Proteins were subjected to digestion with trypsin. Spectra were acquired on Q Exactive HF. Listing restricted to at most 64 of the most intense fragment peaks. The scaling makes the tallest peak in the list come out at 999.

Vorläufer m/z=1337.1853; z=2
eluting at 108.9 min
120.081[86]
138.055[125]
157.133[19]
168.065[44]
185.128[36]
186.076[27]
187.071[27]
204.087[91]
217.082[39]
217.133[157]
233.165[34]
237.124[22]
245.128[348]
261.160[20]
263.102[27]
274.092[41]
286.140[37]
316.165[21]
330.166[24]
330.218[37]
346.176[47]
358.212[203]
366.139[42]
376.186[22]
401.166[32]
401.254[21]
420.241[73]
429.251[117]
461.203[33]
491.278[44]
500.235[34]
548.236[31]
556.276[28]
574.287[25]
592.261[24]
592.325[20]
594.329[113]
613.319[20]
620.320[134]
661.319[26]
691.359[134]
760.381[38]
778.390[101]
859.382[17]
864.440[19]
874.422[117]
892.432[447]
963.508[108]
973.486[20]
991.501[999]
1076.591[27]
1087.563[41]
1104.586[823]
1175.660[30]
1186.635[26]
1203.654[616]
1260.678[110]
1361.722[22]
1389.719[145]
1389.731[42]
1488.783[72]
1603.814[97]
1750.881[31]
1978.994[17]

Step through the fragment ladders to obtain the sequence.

The precursor sits at m/z 1337.1853 with charge 2+, so the neutral mass is 2672.356 Da.

b series, N-terminal residue first, counted from a proton (1.007):
b1 420.241: +419.234 = D with the terminal +304.21
b2 491.278: +71.037 = A
b3 620.320: +129.042 = E
b4 691.359: +71.039 = A
b5 778.390: +87.031 = S
b6 892.432: +114.042 = N
b7 991.501: +99.069 = V
b8 1104.586: +113.085 = L/I
b9 1203.654: +99.068 = V
b10 1260.678: +57.024 = G
b11 1389.719: +129.041 = E
b12 1488.783: +99.064 = V
b13 1603.814: +115.031 = D
b14 1750.881: +147.067 = F
b16 1978.994: +228.113 = a gap that could be D + L/I, or E + V, or M + P
Between the last b ion and the whole peptide (MH+ - H2O): 676.36 = a gap (residues unknown)

Partial sequence: (tmtpro)-DAEASNVLVGEVDF[228.113][676.36]. Mass does not tell L from I, so L stands for either.

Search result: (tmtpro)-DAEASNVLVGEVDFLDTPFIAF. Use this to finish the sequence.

LD weighs 228.111, for the gap of 228.113.
TPFIAF weighs 676.358, for the gap of 676.36.
The peptide's calculated mass is 2672.355 Da.

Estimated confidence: almost certain, 99%
Annotated peaks:
991.50: b7+
1104.59: b8+
1203.65: b9+
892.43: b6+
245.13: internal PF
358.21: internal PFI
217.13: internal PF-CO
1389.72: b11+
620.32: b3+
691.36: b4+
429.25: internal PFIA
874.42: b6-H2O+
594.33: y5+
1260.68: b10+
963.51: a7+
778.39: b5+
1603.81: b13+
120.08: immonium F
420.24: b1+
1488.78: b12+
346.18: internal TPF
491.28: b2+
1087.56: b8-NH3+
217.08: internal DT
760.38: b5-H2O+
286.14: internal VGE
185.13: internal IA
233.17: internal FL-CO
461.20: internal DTPF
401.17: internal GEVD
1750.88: b14+
1175.66: a9+
187.07: internal GE
263.10: internal DF
1076.59: a8+
1186.64: b9-NH3+
330.17: internal LDT
1361.72: a11+
376.19: internal DFL
237.12: y2+
261.16: internal FL
973.49: b7-H2O+
592.33: a3+
157.13: internal IA-CO
864.44: a6+
1978.99: b16+